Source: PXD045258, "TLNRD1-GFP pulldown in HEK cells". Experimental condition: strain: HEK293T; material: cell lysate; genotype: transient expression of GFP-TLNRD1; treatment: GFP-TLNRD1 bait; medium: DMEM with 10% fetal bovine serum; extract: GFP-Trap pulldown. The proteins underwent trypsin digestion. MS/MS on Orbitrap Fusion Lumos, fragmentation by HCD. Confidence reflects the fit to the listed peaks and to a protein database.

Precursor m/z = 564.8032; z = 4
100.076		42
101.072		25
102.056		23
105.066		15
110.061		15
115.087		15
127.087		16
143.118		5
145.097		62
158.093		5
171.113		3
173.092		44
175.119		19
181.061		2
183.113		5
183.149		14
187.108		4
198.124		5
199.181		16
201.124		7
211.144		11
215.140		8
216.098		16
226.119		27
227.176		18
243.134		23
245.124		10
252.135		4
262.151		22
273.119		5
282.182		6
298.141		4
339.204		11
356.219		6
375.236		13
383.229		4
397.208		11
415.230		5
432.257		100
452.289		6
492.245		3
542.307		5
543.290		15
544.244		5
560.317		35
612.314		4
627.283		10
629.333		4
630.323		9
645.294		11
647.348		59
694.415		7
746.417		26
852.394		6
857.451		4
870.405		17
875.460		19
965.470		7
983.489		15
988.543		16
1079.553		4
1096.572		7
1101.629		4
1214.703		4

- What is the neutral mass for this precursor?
  Applying (m/z − 1.00728) × 4 yields 2255.184 Da.

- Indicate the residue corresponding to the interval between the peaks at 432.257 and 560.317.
  Peak-to-peak difference 128.060; matches glutamine (Q), residue mass 128.059.

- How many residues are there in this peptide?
  It has 21 residues.

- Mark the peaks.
  - 175.119: y1+ +R
- 262.151: y2+ +S
- 375.236: y3+ +L
- 432.257: y4+ +G
- 560.317: y5+ +Q
- 647.348: y6+ +S
- 746.417: y7+ +V
- 875.460: y8+ +E
- 988.543: y9+ +L
- 1101.629: y10+ +L
- 1214.703: y11+ +L
- 173.092: b2+ +AT
- 383.229: b4+ +PL
- 158.093: y1-NH3+
- 245.124: y2-NH3+
- 415.230: y4-NH3+
- 542.307: y5-H2O+
- 543.290: y5-NH3+
- 629.333: y6-H2O+
- 630.323: y6-NH3+
- 857.451: y8-H2O+
- 252.135: b3-H2O+
- 145.097: a2+
- 143.118: int(GL-CO)
- 171.113: int(GL)
- 183.113: int(LS-H2O)
- 183.149: int(PL-CO)
- 187.108: int(VS)
- 198.124: int(PQ-CO)
- 199.181: int(LL-CO)
- 201.124: int(LS)
- 211.144: int(PL)
- 215.140: int(LE-CO)
- 216.098: int(SQ)
- 226.119: int(PQ)
- 227.176: int(LL)
- 243.134: int(LE)
- 273.119: int(SQG)
- 282.182: int(PLA)
- 339.204: int(PQL)
- 356.219: int(LLE)
- 397.208: int(PLAD)
- 452.289: int(PQLL)
- 544.244: int(PLADM(ox))
- 645.294: int(PLADM(ox)T)
- 694.415: int(PQLLLE)
- 101.072: immonium Q
- 102.056: immonium E

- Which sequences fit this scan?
  #1 ATPLADM(ox)TPQLLLEVSQGLSR (prob. 99%)